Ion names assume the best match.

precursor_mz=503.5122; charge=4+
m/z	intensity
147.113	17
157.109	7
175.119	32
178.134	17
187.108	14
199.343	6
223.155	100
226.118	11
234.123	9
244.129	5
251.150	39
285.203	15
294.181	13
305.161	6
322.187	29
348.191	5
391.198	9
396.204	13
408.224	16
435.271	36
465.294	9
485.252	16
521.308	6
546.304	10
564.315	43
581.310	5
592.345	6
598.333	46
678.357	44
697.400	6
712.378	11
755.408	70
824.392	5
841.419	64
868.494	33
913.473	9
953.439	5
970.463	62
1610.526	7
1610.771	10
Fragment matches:
841.419 → y6
970.463 → y7
598.333 → b5
678.357 → y5
564.315 → y4
435.271 → y3
175.119 → y1
322.187 → y2
285.203 → b2
546.304 → y4-H2O
913.473 → b8
465.294 → b4-H2O
157.109 → y1-H2O
697.400 → b6
305.161 → b8^3+
244.129 → DK internal
953.439 → y7-NH3
824.392 → y6-NH3
581.310 → b5-NH3
Best hit: RKPTDVTDKEYNELFR (99%)
PTMs: none
Monoisotopic mass: 2010.0171 Da
Precursor mass error: +1.3 ppm
Explained intensity: 51%
Backbone bonds with an ion: 11 of 15
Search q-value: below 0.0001
Order not fixed by the main ion series: R1-K2, P3-D5, T7-D8
Likely co-fragmented peptide: HIYAINFK, charge 2, m/z 503.28; its peaks: y1 147.113, b2 251.150, y2 294.181, y3 408.224, b4 485.252, y4 521.308, y5 592.345, b6 712.378, y6 755.408, y7 868.494

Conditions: The origin of the sample is Schistosoma mansoni. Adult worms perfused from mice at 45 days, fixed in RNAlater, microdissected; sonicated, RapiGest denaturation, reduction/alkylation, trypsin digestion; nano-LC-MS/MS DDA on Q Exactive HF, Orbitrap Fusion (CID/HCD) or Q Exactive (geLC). The sample: material: esophageal fragment; time: adult, 45 days after mouse infection. The protein sample was treated with trypsin for digestion.